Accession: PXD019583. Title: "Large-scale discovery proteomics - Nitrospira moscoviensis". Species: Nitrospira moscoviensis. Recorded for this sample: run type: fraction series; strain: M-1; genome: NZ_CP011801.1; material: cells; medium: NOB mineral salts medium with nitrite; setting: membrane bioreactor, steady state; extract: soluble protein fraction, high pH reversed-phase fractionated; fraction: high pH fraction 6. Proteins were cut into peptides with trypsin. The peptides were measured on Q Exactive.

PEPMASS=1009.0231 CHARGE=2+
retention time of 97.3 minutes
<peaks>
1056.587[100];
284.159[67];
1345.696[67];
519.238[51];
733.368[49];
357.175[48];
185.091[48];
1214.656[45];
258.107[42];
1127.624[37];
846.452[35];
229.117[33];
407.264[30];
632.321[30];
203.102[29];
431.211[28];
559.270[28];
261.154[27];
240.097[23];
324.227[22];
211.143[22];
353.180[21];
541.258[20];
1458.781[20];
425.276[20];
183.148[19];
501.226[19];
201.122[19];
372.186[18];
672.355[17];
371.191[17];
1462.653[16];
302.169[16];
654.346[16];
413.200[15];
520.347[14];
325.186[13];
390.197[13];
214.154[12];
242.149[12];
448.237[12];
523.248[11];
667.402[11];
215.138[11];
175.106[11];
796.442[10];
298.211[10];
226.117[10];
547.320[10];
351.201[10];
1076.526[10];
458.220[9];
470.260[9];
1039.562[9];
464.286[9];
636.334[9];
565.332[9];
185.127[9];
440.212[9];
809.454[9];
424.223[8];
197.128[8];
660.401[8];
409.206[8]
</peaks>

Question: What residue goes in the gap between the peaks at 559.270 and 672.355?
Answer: The step is 113.085; leucine or isoleucine (L/I) has residue mass 113.084 and matches it.

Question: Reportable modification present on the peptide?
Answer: Negative.

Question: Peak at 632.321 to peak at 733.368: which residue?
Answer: Subtraction gives 101.047, which matches the residue mass of threonine (T) (101.048).

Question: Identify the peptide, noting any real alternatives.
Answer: TTVEQIMSAPILTIEENK [almost certain]

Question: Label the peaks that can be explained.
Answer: y9 = 1056.587 | b3-18 = 284.159 | y12 = 1345.696 | y4 = 519.238 | y6 = 733.368 | internal VEQ = 357.175 | b2-18 = 185.091 | y11 = 1214.656 | internal EQ = 258.107 | y10 = 1127.624 | y7 = 846.452 | internal VE = 229.117 | y5 = 632.321 | b2 = 203.102 | b4 = 431.211 | b5 = 559.270 | y2 = 261.154 | internal EQ-18 = 240.097 | internal PIL = 324.227 | internal PI = 211.143 | internal EQI-18 = 353.180 | b5-18 = 541.258 | y13 = 1458.781 | internal PILT = 425.276 | internal PI-28 = 183.148 | y4-18 = 501.226 | internal TV = 201.122 | y3-18 = 372.186 | b6 = 672.355 | internal EQI = 371.191 | b3 = 302.169 | b6-18 = 654.346 | b4-18 = 413.200 | y3 = 390.197 | internal QI-28 = 214.154 | internal QI = 242.149 | internal PILTIE = 667.402 | internal LT = 215.138 | a2 = 175.106 | internal TVEQ = 458.220 | internal VEQI = 470.260 | y9-17 = 1039.562 | internal LT-18 = 197.128

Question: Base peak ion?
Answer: m/z 1056.587, ion y9, the last 9 residues (PILTIEENK), charge 1+.

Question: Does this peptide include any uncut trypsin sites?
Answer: No missed cleavages.

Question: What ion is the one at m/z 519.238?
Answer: It is y4 at m/z 519.238: the last 4 residues (EENK), charge 1+.

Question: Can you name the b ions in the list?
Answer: b2, b3, b4, b5 and b6.